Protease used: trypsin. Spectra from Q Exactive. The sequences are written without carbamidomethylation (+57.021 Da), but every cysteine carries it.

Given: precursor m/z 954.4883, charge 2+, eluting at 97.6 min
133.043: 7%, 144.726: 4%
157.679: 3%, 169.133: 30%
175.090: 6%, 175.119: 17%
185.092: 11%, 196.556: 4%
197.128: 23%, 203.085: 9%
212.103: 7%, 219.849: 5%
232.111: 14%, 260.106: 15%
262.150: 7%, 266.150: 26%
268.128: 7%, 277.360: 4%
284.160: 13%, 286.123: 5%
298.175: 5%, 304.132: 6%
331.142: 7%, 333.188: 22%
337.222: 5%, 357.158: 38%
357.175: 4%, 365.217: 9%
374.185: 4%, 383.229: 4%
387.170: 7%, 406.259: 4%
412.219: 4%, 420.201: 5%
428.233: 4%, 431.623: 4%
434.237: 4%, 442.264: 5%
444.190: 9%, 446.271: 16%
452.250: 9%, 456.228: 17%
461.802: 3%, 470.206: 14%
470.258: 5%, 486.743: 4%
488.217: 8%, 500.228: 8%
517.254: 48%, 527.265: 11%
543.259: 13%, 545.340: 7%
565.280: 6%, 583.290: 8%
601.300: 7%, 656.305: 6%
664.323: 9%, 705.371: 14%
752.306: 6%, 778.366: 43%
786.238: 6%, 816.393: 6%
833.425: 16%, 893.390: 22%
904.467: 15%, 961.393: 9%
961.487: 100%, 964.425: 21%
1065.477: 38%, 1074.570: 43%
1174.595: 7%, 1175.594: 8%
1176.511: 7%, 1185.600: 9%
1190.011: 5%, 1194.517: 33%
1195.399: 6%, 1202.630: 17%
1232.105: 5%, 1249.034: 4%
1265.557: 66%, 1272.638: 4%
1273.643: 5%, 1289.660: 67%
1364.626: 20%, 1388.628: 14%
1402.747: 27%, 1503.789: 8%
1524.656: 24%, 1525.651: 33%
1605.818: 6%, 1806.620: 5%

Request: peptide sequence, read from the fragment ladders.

Precursor (2+) at m/z 954.4883: neutral mass 1906.962 Da.

y ladder, read from the C-terminal end, beginning with water plus a proton (19.018):
y1 175.119: +156.101 = R
y2 262.150: +87.031 = S
y3 333.188: +71.038 = A
y4 446.271: +113.083 = L/I
y5 545.340: +99.069 = V
y6 705.371: +160.031 = C(+57.02)
y7 833.425: +128.054 = Q
y8 904.467: +71.042 = A
y9 961.487: +57.020 = G
y10 1074.570: +113.083 = L/I
y11 1202.630: +128.060 = Q
y12 1289.660: +87.030 = S
y13 1402.747: +113.087 = L/I
y14 1503.789: +101.042 = T
Delta mass, final y ion to intact peptide (MH+): 404.18 = a gap, left open

b ions: N-terminus first, starting mass one proton (1.007):
b2 203.085: +202.078 = a gap, perhaps A + M, or D + S, or T + T
b3 304.132: +101.047 = T

The complement of y 1503.789 lies 101.06 from b 304.132: T

Putting the steps together: <202.078>TTTLSQLGAQCVLASR. This is not a full sequence. L is written for L/I.

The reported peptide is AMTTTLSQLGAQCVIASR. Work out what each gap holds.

AM accounts for the 202.078 gap (calc. 202.078).
Its calculated mass is 1906.960 Da, and the precursor gives 1906.962.

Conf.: 99%
Annotation:
175.12  y1
262.15  y2
333.19  y3
446.27  y4
545.34  y5
705.37  y6
833.43  y7
904.47  y8
961.49  y9
1074.57  y10
1202.63  y11
1289.66  y12
1402.75  y13
1503.79  y14
203.09  b2
304.13  b3
1272.64  y12-NH3
286.12  b3-H2O
387.17  b4-H2O
488.22  b5-H2O
601.30  b6-H2O
816.39  b8-H2O
1185.60  b12-H2O
175.09  a2
442.26  int. LSQL
133.04  Imm-C(cam)
1273.64  y12-NH3 M+1
Probably mixed in: VSPVCVAETADNFPGGMR [z=2] - b3 284.16, b4 383.23, y4 420.20, y5 517.25, b5 543.26, y6 664.32, y7 778.37, y8 893.39, y9 964.43, y10 1065.48, y11 1194.52, y12 1265.56, y13 1364.63, y14 1524.66